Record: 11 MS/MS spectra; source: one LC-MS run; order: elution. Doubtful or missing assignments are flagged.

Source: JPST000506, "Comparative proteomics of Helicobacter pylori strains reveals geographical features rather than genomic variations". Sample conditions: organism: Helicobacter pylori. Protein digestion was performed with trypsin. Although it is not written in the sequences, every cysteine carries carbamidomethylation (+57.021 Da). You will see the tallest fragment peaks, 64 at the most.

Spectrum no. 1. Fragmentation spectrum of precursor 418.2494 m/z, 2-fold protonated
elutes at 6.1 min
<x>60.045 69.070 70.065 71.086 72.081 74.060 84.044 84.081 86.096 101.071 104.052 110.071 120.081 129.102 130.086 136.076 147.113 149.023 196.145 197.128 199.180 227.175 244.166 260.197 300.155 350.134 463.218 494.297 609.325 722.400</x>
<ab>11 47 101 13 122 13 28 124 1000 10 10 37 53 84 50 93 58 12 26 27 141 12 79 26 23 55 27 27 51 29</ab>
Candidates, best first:
* ILDAYIK: fairly confident, 90%
Elemental formula: C40H66N8O11
Precursor mass error: -1.0 ppm
Explained intensity: 74%
Bond coverage: 4 of 6
Order not fixed by the main ion series: A4-Y5
Explained peaks: [(147.113, "y(1)"), (260.197, "y(2)"), (494.297, "y(4)"), (609.325, "y(5)"), (227.175, "b(2)"), (129.102, "y(1)-H2O"), (130.086, "y(1)-NH3"), (199.180, "a(2)"), (300.155, "LDA internal"), (350.134, "DAY internal"), (463.218, "LDAY internal"), (84.081, "imm. K-NH3"), (86.096, "imm. L/I"), (136.076, "imm. Y")]

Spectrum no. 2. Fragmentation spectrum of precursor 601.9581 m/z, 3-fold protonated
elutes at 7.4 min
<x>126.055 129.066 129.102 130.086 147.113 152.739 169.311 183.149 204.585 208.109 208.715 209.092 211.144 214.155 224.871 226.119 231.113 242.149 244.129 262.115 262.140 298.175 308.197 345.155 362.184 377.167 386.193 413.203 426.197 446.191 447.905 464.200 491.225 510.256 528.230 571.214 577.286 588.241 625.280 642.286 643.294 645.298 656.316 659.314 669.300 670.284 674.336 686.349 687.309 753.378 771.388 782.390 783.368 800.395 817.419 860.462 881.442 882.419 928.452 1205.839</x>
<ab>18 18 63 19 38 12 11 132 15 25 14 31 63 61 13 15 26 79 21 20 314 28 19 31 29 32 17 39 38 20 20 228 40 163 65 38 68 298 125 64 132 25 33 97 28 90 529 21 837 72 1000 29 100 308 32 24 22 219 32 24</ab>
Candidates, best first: none found

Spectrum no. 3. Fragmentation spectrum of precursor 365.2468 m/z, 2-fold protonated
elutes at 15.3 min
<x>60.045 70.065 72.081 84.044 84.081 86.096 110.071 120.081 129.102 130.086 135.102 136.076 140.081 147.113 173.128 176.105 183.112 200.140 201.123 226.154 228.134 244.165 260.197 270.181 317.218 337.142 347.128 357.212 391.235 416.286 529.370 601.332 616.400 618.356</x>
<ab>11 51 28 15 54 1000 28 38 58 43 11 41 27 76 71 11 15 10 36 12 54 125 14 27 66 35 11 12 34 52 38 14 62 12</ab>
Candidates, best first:
* LSIVGLK: leaning, 70%
* LSLVGLK: doubtful, 25%
Explained peaks under the best match: [(147.113, "y(1)"), (260.197, "y(2)"), (317.218, "y(3)"), (416.286, "y(4)"), (529.370, "y(5)"), (616.400, "y(6)"), (201.123, "b(2)"), (129.102, "y(1)-H2O"), (130.086, "y(1)-NH3"), (183.112, "b(2)-H2O"), (173.128, "a(2)"), (270.181, "IVG internal"), (357.212, "SIVG internal"), (60.045, "imm. S"), (72.081, "imm. V"), (84.081, "imm. K-NH3"), (86.096, "imm. L/I")]

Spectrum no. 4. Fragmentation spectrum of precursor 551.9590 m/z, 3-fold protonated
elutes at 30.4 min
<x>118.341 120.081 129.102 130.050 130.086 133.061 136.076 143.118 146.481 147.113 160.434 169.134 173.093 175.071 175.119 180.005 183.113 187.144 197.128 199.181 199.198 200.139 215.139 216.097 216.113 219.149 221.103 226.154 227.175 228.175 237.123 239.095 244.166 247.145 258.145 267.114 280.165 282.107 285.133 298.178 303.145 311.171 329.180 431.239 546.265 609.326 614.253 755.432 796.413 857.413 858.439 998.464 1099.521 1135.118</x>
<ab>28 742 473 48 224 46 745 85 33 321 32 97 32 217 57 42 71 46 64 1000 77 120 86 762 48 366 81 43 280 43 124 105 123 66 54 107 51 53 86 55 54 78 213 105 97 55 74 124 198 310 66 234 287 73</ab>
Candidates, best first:
* ILTNITSDHLDFHK: fairly confident, 95%
Elemental formula: C74H116N20O23
Precursor mass error: +1.8 ppm
Explained intensity: 47%
Bond coverage: 7 of 13
Order not fixed by the main ion series: T3-I5, S7-D8, H9-L10, F12-H13
Explained peaks: [(147.113, "y(1)"), (431.239, "y(3)"), (546.265, "y(4)"), (796.413, "y(6)"), (998.464, "y(8)"), (1099.521, "y(9)"), (227.175, "b(2)"), (129.102, "y(1)-H2O"), (130.086, "y(1)-NH3"), (199.181, "a(2)"), (311.171, "LTN-H2O internal"), (329.180, "LTN internal"), (120.081, "imm. F")]

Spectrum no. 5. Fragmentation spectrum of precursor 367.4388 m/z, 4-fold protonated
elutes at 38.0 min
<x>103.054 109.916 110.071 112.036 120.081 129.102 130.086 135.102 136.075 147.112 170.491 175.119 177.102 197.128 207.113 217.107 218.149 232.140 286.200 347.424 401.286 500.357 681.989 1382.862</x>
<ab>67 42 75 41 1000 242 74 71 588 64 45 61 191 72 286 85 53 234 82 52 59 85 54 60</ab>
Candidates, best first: not identified

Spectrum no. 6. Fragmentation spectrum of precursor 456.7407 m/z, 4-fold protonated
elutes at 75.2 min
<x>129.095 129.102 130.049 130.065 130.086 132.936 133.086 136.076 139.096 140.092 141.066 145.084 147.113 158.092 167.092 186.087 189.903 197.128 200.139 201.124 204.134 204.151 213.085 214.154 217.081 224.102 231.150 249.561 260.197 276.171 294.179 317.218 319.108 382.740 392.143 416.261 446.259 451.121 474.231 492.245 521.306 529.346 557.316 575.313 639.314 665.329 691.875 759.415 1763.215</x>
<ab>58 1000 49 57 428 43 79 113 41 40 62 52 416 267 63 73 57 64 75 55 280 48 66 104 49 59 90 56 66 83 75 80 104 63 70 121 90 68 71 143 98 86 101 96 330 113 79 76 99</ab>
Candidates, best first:
* KFSEFLNAQTHFNLK: confident, 98%
Elemental formula: C85H126N22O23
Precursor mass error: -1.6 ppm
Explained intensity: 46%
Bond coverage: 7 of 14
Order not fixed by the main ion series: K1-F2, S3-E4, L6-Q9, T10-H11, F12-N13
Explained peaks: [(147.113, "y(1)"), (260.197, "y(2)"), (521.306, "y(4)"), (759.415, "y(6)"), (276.171, "b(2)"), (492.245, "b(4)"), (639.314, "b(5)"), (129.102, "y(1)-H2O"), (130.086, "y(1)-NH3"), (474.231, "b(4)-H2O")]

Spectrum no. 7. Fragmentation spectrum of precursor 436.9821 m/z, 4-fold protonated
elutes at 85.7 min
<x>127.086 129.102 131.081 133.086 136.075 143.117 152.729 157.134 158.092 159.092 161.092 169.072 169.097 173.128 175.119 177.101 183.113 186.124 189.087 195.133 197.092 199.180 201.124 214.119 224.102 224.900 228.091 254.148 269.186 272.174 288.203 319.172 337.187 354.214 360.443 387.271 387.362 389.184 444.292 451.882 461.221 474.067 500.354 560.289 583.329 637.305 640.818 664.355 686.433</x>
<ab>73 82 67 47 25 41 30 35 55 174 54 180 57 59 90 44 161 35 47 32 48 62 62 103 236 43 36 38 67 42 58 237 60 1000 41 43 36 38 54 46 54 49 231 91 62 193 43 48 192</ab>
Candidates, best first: no confident match

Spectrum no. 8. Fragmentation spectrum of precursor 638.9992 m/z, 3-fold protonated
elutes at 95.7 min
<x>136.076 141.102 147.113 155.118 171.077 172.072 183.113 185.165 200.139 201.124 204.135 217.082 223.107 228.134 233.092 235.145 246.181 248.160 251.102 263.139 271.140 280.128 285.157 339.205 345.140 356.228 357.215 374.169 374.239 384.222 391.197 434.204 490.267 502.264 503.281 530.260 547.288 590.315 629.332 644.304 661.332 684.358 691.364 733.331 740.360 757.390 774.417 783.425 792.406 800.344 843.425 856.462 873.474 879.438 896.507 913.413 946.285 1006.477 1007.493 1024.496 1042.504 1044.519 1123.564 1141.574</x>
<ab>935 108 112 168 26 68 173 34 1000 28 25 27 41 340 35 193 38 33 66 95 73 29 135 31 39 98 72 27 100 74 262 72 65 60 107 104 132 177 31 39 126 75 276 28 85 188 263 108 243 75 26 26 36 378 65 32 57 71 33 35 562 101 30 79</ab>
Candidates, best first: no reliable match

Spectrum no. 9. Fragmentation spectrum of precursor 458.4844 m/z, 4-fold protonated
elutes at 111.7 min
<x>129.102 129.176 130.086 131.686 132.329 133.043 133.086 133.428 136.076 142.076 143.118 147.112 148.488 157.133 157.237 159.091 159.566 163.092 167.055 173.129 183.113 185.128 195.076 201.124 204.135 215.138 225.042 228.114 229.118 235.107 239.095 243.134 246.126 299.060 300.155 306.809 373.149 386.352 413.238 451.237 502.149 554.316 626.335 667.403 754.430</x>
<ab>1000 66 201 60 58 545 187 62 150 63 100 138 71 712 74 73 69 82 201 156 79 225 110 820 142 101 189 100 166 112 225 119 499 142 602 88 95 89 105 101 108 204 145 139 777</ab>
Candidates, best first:
* ALDLEDFCISINHRK: fairly confident, 95%
Elemental formula: C79H127N23O25S
Precursor mass error: -0.5 ppm
Explained intensity: 49%
Bond coverage: 7 of 14
Order not fixed by the main ion series: A1-L2, E5-I9, N12-R14
Explained peaks: [(147.112, "y(1)"), (554.316, "y(4)"), (667.403, "y(5)"), (754.430, "y(6)"), (185.128, "b(2)"), (300.155, "b(3)"), (413.238, "b(4)"), (129.102, "y(1)-H2O"), (130.086, "y(1)-NH3"), (157.133, "a(2)"), (133.043, "imm. C(cam)")]

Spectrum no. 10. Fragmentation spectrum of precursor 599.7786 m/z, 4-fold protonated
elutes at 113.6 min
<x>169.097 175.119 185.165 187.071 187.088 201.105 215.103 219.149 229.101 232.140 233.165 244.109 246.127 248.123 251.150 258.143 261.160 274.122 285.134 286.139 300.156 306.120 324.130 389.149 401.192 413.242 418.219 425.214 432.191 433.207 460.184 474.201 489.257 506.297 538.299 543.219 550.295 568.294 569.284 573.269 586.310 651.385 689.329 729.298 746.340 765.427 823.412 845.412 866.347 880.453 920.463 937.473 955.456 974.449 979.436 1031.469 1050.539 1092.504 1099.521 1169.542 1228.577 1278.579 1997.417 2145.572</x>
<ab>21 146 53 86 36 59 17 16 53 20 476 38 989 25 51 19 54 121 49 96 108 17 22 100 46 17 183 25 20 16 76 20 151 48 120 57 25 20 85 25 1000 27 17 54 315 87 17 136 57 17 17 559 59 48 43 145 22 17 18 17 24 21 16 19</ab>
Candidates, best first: unknown

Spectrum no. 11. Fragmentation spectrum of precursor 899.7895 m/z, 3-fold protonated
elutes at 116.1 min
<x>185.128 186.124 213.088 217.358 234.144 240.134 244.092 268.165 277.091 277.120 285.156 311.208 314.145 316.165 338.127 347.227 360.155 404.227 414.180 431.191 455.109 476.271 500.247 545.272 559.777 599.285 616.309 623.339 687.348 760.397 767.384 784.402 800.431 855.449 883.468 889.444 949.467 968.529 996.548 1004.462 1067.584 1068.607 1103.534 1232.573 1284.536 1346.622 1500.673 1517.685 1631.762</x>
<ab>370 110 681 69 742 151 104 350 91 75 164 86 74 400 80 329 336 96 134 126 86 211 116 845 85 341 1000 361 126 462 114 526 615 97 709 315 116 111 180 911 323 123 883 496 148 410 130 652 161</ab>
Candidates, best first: unassigned